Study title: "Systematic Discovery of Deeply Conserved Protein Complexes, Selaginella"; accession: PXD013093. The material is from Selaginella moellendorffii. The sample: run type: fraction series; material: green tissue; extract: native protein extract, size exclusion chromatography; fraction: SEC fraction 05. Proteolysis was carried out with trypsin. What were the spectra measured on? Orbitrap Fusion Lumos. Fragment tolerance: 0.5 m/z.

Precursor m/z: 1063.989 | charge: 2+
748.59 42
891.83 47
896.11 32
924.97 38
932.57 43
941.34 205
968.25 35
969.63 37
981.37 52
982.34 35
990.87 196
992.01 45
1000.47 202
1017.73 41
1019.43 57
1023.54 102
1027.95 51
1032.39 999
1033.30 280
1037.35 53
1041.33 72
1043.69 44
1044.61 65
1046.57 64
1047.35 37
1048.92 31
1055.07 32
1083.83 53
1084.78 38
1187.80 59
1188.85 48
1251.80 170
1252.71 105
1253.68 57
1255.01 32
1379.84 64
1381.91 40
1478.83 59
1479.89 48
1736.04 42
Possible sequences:
  SSVLM[+15.9949]DVKPWDDETDM[+15.9949]VK (prob. 0.90)
Share of listed intensity explained: 13% | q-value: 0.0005 | Neutral mass: 2125.963 Da | Order not fixed by the main ion series: S1-D6, P9-K18
Peak annotations: 1251.80 = y10, 1252.71 = y10 iso1, 1379.84 = y11, 1478.83 = y12, 1479.89 = y12 iso1, 748.59 = b7